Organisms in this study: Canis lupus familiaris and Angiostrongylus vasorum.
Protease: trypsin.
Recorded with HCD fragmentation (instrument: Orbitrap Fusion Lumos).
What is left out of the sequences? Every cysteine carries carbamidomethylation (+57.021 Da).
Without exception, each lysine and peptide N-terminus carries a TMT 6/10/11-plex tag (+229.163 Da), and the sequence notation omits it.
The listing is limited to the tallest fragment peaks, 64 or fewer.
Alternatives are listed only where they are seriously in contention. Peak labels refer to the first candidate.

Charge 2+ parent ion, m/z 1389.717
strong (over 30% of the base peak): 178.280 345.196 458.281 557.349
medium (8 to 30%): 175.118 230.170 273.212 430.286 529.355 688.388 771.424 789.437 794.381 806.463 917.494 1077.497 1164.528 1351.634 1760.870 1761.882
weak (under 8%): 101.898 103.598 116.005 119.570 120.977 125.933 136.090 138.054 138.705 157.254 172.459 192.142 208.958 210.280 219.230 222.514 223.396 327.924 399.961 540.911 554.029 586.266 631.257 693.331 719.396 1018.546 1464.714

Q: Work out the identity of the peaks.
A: {"b1": 345.196, "b2": 458.281, "b3": 557.349, "b4": 688.388, "a2": 430.286, "y7": 794.381, "y11": 1164.528, "whole tag": 230.170, "b6": 917.494, "y10": 1077.497, "b5-H2O": 771.424, "b5": 789.437, "a3": 529.355, "y17": 1760.870, "y1": 175.118, "b7": 1018.546, "y6": 693.331}

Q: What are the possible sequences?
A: DIVMTQTPLSLSVSPGETASISCR
Probability: 99%

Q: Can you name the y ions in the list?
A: y1, y6, y7, y10, y11 and y17.

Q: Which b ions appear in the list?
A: b1, b2, b3, b4, b5, b6 and b7.

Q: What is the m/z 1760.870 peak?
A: Peak at m/z 1760.870, assigned y17: the last 17 residues (PLSLSVSPGETASISCR), charge 1+.